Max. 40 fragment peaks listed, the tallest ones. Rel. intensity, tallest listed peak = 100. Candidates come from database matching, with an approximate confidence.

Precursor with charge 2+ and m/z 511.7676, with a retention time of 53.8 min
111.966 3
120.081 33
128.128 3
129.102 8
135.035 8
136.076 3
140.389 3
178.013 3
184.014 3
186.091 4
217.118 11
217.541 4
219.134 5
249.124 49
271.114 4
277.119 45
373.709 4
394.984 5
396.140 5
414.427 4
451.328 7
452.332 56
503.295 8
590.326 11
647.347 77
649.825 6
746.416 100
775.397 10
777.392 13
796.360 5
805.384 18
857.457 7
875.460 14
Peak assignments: 120.081 -> Imm-F, 249.124 -> a2, 277.119 -> b2, 373.709 -> y7²⁺, 503.295 -> y4, 590.326 -> y5, 647.347 -> y6, 746.416 -> y7, 875.460 -> y8
Sequence: FEVGSSRQL - 99%
Modified residues: none
Molecular formula: C44H71N13O15
Precursor mass error: +1.4 ppm
Share of listed intensity explained: 63%
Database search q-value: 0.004
Precursor neutral mass: 1021.521 Da
Order taken from the database: S6-L9

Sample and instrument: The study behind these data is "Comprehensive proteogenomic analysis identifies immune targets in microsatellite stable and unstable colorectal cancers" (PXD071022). Source species: Homo sapiens. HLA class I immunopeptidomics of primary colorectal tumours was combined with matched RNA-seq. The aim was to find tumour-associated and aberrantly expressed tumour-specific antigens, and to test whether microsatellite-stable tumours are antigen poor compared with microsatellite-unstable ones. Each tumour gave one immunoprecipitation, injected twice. Frozen tumour tissue was homogenised and lysed in CHAPS. MHC I complexes were immunoprecipitated with W6/32, eluted with acid and peptides desalted on C18 stage tips. Runs used a nanoLC Aurora 25 cm C18 column with a 106 min gradient on an Orbitrap Ascend in DDA mode. The sample: material: primary tumor tissue (colon); clinical group: colorectal adenocarcinoma; extract: HLA class I peptides (W6/32 immunoprecipitation). Keep in mind that nobody digested this sample with a protease before measuring it. The instrument used was Orbitrap Ascend.